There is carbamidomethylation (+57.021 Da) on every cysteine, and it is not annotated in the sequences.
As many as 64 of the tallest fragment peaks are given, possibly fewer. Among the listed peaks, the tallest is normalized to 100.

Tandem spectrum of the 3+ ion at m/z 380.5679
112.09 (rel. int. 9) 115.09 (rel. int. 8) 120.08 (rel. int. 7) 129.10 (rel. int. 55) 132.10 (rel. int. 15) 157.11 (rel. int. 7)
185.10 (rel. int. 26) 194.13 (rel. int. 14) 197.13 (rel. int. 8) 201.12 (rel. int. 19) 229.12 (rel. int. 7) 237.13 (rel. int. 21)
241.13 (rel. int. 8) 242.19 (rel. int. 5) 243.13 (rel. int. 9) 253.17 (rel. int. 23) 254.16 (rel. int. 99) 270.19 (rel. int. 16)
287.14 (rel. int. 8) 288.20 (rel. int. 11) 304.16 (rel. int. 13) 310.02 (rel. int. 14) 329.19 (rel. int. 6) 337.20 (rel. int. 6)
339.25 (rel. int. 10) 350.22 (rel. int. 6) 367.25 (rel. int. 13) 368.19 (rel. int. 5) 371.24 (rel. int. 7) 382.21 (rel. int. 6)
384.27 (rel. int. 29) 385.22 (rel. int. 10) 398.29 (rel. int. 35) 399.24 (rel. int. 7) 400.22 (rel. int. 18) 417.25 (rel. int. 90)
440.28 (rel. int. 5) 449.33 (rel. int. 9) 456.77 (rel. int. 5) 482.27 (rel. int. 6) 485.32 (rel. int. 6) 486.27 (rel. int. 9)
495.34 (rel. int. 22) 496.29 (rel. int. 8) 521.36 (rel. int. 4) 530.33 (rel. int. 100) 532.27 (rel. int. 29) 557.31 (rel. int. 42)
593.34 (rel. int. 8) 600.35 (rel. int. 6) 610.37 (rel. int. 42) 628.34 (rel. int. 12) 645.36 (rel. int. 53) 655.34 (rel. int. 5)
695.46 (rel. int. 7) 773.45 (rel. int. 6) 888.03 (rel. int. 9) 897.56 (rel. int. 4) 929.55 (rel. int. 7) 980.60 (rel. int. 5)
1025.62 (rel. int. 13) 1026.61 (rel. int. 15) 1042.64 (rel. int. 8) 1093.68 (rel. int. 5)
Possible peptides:
#1 PRLKDIREL (99%)
Formula: C50H90N16O14
Calculated mass: 1138.6822 Da
Error: -0.3 ppm
Matched intensity: 59%
Protein: Malic enzyme (men-1, Q9U296)
Residues: 540-548
Protein's organism: Caenorhabditis elegans
Residues the ladder does not order: none
Ion assignments:
132.10 y1
417.25 y3
530.33 y4
645.36 y5
773.45 y6
1042.64 y8
254.16 b2
367.25 b3
495.34 b4
610.37 b5
440.28 b7++
243.13 y2-H2O
399.24 y3-H2O
400.22 y3-NH3
1025.62 y8-NH3
237.13 b2-NH3
350.22 b3-NH3
593.34 b5-NH3
496.29 b8-NH3++
339.25 a3
201.12 int DI-CO
229.12 int DI
242.19 int LK
270.19 int RL
385.22 int DIR
398.29 int RLK
112.09 imm(R-NH3)

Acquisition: Sample from Caenorhabditis elegans. Experimental condition: strain: syp-4::ha(ie29); gfp::cosa-1(meIs8); genotype: HA-tagged SYP-4, GFP-tagged COSA-1; material: meiotic nuclei from germline; time: young adult (48 hours after L1); medium: peptone-enriched nematode growth medium with E. coli OP50; treatment: bait: anti-HA antibody (SYP-4::HA); extract: anti-HA immunoprecipitation, in-gel digestion. The protein sample was treated with chymotrypsin for digestion.